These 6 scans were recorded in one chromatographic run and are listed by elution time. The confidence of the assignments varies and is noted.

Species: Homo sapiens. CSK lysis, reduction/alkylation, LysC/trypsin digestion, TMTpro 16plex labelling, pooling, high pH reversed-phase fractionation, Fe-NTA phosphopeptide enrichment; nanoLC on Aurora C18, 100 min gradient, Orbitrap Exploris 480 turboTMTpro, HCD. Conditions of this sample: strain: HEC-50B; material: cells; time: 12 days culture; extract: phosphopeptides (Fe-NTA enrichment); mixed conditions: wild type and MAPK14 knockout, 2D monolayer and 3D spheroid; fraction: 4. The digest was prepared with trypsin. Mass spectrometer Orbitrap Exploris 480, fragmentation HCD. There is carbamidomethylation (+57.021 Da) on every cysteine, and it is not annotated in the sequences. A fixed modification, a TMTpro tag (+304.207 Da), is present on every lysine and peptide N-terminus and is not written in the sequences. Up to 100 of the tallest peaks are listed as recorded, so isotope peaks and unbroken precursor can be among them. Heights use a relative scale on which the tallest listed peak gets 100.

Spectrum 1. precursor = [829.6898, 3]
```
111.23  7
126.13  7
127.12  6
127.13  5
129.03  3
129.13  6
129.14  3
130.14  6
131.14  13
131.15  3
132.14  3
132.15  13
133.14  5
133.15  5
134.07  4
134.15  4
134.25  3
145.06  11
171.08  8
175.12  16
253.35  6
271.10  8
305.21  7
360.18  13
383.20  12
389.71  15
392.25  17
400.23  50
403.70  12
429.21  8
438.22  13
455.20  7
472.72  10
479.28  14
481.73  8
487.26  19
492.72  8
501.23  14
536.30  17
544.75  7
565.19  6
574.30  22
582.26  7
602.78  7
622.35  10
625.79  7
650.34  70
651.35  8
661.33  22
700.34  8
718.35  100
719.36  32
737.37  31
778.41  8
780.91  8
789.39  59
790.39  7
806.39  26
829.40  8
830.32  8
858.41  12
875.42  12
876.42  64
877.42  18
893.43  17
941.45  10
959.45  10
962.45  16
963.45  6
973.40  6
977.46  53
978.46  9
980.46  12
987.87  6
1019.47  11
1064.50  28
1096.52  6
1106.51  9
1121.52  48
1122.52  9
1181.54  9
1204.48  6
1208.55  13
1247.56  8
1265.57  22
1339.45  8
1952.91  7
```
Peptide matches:
1. SSGNSS[Phospho]SSGSGSGSTSAGSSSPGAR (moderate, 70%)
2. SSGNS[Phospho]SSSGSGSGSTSAGSSSPGAR (very low, 20%)
3. SSGNSSS[Phospho]SGSGSGSTSAGSSSPGAR (very low, 5%)
Assignments, taking the likeliest candidate: 126.13 -> reporter; 127.12 -> reporter; 127.13 -> reporter; 129.13 -> reporter; 129.14 -> reporter; 130.14 -> reporter; 131.14 -> reporter; 131.15 -> reporter; 132.14 -> reporter; 132.15 -> reporter; 133.14 -> reporter; 133.15 -> reporter; 134.15 -> reporter; 145.06 -> int. SG; 175.12 -> y1; 305.21 -> tag ion; 383.20 -> y4-NH3; 392.25 -> b1; 400.23 -> y4; 479.28 -> b2; 487.26 -> y5; 536.30 -> b3; 574.30 -> y6; 622.35 -> a4; 650.34 -> b4; 651.35 -> b4 isotope; 661.33 -> y7; 700.34 -> y8-H2O; 718.35 -> y8; 737.37 -> b5; 789.39 -> y9; 790.39 -> y9 isotope; 806.39 -> b6-H3PO4; 858.41 -> y10-H2O; 876.42 -> y10; 877.42 -> y10 isotope; 893.43 -> b7-H3PO4; 959.45 -> y11-H2O; 973.40 -> b7-H2O; 977.46 -> y11; 978.46 -> y11 isotope; 980.46 -> b8-H3PO4; 1064.50 -> y12; 1121.52 -> y13; 1122.52 -> y13 isotope; 1181.54 -> b11-H3PO4; 1204.48 -> b10-H2O; 1208.55 -> y14; 1247.56 -> y15-H2O; 1265.57 -> y15

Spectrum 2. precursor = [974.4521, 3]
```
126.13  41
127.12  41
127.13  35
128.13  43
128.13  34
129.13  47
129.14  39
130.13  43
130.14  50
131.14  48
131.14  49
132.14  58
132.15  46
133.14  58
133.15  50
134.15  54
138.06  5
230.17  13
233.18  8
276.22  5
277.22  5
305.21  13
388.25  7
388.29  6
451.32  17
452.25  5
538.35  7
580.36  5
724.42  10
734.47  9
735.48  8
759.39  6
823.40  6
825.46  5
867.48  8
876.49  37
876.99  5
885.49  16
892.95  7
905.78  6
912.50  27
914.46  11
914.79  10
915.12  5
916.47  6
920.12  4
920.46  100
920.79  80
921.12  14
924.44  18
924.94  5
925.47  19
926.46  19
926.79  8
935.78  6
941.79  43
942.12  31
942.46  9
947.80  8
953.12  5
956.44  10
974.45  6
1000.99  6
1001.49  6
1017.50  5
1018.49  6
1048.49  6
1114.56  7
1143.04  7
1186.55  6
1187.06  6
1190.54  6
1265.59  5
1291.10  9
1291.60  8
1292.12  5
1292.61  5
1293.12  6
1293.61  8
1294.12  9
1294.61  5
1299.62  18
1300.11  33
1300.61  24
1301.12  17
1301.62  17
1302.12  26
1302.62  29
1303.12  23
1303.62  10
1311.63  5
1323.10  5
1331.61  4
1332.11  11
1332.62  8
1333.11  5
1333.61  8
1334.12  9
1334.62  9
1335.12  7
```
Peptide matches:
1. M[Oxidation]SGSAS[Phospho]SENREGTLSDSTGSEK (high, 95%)
Chemical formula: C100[13C]14H192N29[15N]4O51PS
Mass error: +3.1 ppm
Order not fixed by the main ion series: S2-S6, S7-E8, N9-L14, S15-D16, G19-S20
Assignments: 126.13 -> reporter; 127.12 -> reporter; 127.13 -> reporter; 128.13 -> reporter; 128.13 -> reporter; 129.13 -> reporter; 129.14 -> reporter; 130.13 -> reporter; 130.14 -> reporter; 131.14 -> reporter; 131.14 -> reporter; 132.14 -> reporter; 132.15 -> reporter; 133.14 -> reporter; 133.15 -> reporter; 134.15 -> reporter; 305.21 -> tag ion; 451.32 -> y1; 452.25 -> b1; 580.36 -> y2; 724.42 -> y4; 823.40 -> b6-H3PO4; 825.46 -> y5; 892.95 -> y14 2+; 912.50 -> y6; 941.79 -> p-H3PO4 3+; 942.12 -> p-H3PO4 3+ isotope; 942.46 -> p-H3PO4 3+ 2nd isotope; 953.12 -> p-CH4SO 3+; 956.44 -> b16-H3PO4 2+; 974.45 -> p 3+; 1000.99 -> y16 2+; 1001.49 -> y16 2+ isotope; 1114.56 -> y8; 1143.04 -> y20-H3PO4 2+; 1186.55 -> y21-H3PO4 2+; 1187.06 -> y21-H3PO4 2+ isotope

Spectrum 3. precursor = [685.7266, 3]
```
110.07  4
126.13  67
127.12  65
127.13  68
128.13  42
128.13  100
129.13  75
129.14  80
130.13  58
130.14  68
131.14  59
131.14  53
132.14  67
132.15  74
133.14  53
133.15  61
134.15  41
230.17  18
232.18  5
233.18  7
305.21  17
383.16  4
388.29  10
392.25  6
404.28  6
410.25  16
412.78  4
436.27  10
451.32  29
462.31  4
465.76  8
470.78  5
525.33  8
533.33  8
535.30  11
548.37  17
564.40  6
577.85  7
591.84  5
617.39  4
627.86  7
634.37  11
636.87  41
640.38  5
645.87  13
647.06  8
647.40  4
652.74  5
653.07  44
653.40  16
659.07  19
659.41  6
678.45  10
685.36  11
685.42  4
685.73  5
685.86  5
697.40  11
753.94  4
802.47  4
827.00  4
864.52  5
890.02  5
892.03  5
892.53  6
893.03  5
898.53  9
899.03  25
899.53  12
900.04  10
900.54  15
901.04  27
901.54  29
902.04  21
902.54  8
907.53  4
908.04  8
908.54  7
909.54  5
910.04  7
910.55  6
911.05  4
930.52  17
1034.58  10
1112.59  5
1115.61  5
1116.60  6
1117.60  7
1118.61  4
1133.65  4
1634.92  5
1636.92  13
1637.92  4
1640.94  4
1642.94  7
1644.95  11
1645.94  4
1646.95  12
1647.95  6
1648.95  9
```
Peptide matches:
1. SKVGS[Phospho]TENIK (moderate, 70%)
2. SKVGST[Phospho]ENIK (very low, 25%)
Assignments, taking the likeliest candidate: 126.13 -> reporter; 127.12 -> reporter; 127.13 -> reporter; 128.13 -> reporter; 128.13 -> reporter; 129.13 -> reporter; 129.14 -> reporter; 130.13 -> reporter; 130.14 -> reporter; 131.14 -> reporter; 131.14 -> reporter; 132.14 -> reporter; 132.15 -> reporter; 133.14 -> reporter; 133.15 -> reporter; 134.15 -> reporter; 305.21 -> tag ion; 392.25 -> b1; 412.78 -> b2 2+; 451.32 -> y1; 462.31 -> b3 2+; 525.33 -> b5-H3PO4 2+; 564.40 -> y2; 640.38 -> b7-H3PO4 2+; 653.07 -> p-H3PO4 3+; 653.40 -> p-H3PO4 3+ isotope; 678.45 -> y3; 685.73 -> p 3+; 697.40 -> b8-H3PO4 2+; 753.94 -> b9-H3PO4 2+; 1034.58 -> y7-H3PO4; 1133.65 -> y8-H3PO4

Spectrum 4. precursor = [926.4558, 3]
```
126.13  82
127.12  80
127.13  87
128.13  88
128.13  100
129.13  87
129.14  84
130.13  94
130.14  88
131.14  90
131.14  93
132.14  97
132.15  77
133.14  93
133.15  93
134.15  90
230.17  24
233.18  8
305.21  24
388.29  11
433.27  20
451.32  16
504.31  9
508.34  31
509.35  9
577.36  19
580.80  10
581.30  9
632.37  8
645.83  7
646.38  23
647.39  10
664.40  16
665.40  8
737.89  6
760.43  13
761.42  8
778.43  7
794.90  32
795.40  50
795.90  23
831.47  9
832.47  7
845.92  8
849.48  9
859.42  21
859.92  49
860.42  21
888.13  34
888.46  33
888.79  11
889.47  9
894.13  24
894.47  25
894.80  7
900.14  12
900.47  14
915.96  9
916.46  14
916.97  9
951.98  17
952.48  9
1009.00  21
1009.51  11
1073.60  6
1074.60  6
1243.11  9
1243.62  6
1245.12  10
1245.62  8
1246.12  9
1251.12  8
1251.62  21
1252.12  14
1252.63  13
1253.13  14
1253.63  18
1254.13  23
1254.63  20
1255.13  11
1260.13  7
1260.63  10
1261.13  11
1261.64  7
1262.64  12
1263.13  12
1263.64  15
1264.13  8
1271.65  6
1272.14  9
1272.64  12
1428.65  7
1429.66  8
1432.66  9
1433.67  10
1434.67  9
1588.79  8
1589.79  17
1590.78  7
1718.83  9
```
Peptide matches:
1. QAQQERDELADEIANSS[Phospho]GK (low, 50%)
2. QAQQERDELADEIANS[Phospho]SGK (low, 45%)
Assignments, taking the likeliest candidate: 126.13 -> reporter; 127.12 -> reporter; 127.13 -> reporter; 128.13 -> reporter; 128.13 -> reporter; 129.13 -> reporter; 129.14 -> reporter; 130.13 -> reporter; 130.14 -> reporter; 131.14 -> reporter; 131.14 -> reporter; 132.14 -> reporter; 132.15 -> reporter; 133.14 -> reporter; 133.15 -> reporter; 134.15 -> reporter; 305.21 -> tag ion; 433.27 -> b1; 451.32 -> y1; 504.31 -> b2; 508.34 -> y2; 509.35 -> y2 isotope; 577.36 -> y3-H3PO4; 580.80 -> b7 2+; 581.30 -> b7 2+ isotope; 632.37 -> b3; 664.40 -> y4-H3PO4; 665.40 -> y4-H3PO4 isotope; 760.43 -> b4; 761.42 -> b4 isotope; 778.43 -> y5-H3PO4; 794.90 -> b11 2+; 795.40 -> b11 2+ isotope; 795.90 -> b11 2+ 2nd isotope; 849.48 -> y6-H3PO4; 859.42 -> b12 2+; 915.96 -> b13 2+; 916.46 -> b13 2+ isotope; 916.97 -> b13 2+ 2nd isotope; 1588.79 -> b11

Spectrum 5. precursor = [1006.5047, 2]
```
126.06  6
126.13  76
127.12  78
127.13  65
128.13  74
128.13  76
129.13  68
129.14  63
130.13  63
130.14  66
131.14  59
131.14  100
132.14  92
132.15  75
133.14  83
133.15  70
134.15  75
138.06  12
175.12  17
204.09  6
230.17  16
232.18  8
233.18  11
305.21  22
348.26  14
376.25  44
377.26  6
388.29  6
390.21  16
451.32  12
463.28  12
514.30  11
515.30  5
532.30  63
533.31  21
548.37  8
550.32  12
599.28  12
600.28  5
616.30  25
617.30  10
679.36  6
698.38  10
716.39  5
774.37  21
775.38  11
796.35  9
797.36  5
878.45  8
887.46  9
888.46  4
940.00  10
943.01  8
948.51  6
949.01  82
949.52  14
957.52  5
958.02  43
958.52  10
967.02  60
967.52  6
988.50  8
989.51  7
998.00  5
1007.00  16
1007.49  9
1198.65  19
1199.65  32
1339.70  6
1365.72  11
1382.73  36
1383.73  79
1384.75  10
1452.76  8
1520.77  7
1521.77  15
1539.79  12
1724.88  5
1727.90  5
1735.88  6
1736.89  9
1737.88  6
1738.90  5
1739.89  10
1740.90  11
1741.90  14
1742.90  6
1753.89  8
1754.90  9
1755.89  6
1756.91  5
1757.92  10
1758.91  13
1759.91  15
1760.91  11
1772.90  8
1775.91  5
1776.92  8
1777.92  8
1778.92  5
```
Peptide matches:
1. ASS[Phospho]PSPLTIGTPESQR (high, 90%)
2. ASSPS[Phospho]PLTIGTPESQR (very low, 5%)
Chemical formula: C76[13C]7H140N21[15N]2O32P
Mass error: +0.0 ppm
Order not fixed by the main ion series: P4-S5, P6-L7, G10-T11, P12-E13, S14-Q15
Assignments, taking the likeliest candidate: 126.13 -> reporter; 127.12 -> reporter; 127.13 -> reporter; 128.13 -> reporter; 128.13 -> reporter; 129.13 -> reporter; 129.14 -> reporter; 130.13 -> reporter; 130.14 -> reporter; 131.14 -> reporter; 131.14 -> reporter; 132.14 -> reporter; 132.15 -> reporter; 133.14 -> reporter; 133.15 -> reporter; 134.15 -> reporter; 175.12 -> y1; 305.21 -> tag ion; 348.26 -> a1; 376.25 -> b1; 377.26 -> b1 isotope; 390.21 -> y3; 463.28 -> b2; 532.30 -> b3-H3PO4; 533.31 -> b3-H3PO4 isotope; 599.28 -> y5-NH3; 600.28 -> y5-NH3 isotope; 616.30 -> y5; 617.30 -> y5 isotope; 716.39 -> b5-H3PO4; 774.37 -> y7; 775.38 -> y7 isotope; 796.35 -> b5-H2O; 797.36 -> b5-H2O isotope; 887.46 -> y8; 888.46 -> y8 isotope; 957.52 -> p-H3PO4 2+; 988.50 -> y9; 989.51 -> y9 isotope; 998.00 -> p-NH3 2+; 1198.65 -> y11; 1382.73 -> y13

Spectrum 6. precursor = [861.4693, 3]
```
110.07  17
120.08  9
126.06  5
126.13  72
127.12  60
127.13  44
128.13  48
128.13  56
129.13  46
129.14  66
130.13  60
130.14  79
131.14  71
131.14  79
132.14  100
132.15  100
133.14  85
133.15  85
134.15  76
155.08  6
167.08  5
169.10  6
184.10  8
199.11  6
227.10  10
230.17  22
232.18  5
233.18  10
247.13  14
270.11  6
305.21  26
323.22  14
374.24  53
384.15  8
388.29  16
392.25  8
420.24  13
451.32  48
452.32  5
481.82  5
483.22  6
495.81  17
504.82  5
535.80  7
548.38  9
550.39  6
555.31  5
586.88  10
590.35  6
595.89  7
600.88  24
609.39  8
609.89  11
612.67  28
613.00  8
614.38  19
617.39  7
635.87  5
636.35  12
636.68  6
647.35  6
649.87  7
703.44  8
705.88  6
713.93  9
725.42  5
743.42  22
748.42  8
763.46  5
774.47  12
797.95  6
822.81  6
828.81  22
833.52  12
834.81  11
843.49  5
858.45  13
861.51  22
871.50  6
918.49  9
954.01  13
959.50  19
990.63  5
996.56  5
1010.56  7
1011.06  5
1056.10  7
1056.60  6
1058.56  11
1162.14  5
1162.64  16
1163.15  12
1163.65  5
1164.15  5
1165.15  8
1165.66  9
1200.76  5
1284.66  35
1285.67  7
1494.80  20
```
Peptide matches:
1. S[Phospho]PSKPLPEVTDEYK (high, 90%)
2. SPS[Phospho]KPLPEVTDEYK (very low, 5%)
Chemical formula: C95[13C]21H188N19[15N]6O37P
Mass error: -0.1 ppm
Order not fixed by the main ion series: P2-K4, P5-L6, P7-E8
Assignments, taking the likeliest candidate: 126.13 -> reporter; 127.12 -> reporter; 127.13 -> reporter; 128.13 -> reporter; 128.13 -> reporter; 129.13 -> reporter; 129.14 -> reporter; 130.13 -> reporter; 130.14 -> reporter; 131.14 -> reporter; 131.14 -> reporter; 132.14 -> reporter; 132.15 -> reporter; 133.14 -> reporter; 133.15 -> reporter; 134.15 -> reporter; 305.21 -> tag ion; 451.32 -> y1; 452.32 -> y1 isotope; 495.81 -> b4-H3PO4 2+; 535.80 -> b4-H2O 2+; 600.88 -> b6-H3PO4 2+; 614.38 -> y2; 617.39 -> int. PSK; 649.87 -> b6 2+; 713.93 -> b8-H3PO4 2+; 725.42 -> y3-H2O; 743.42 -> y3; 763.46 -> b9-H3PO4 2+; 828.81 -> p-H3PO4 3+; 858.45 -> y4; 871.50 -> b11-H3PO4 2+; 959.50 -> y5; 990.63 -> b4-H3PO4; 1056.10 -> y13 2+; 1056.60 -> y13 2+ isotope; 1058.56 -> y6; 1200.76 -> b6-H3PO4; 1284.66 -> y8; 1285.67 -> y8 isotope; 1494.80 -> y10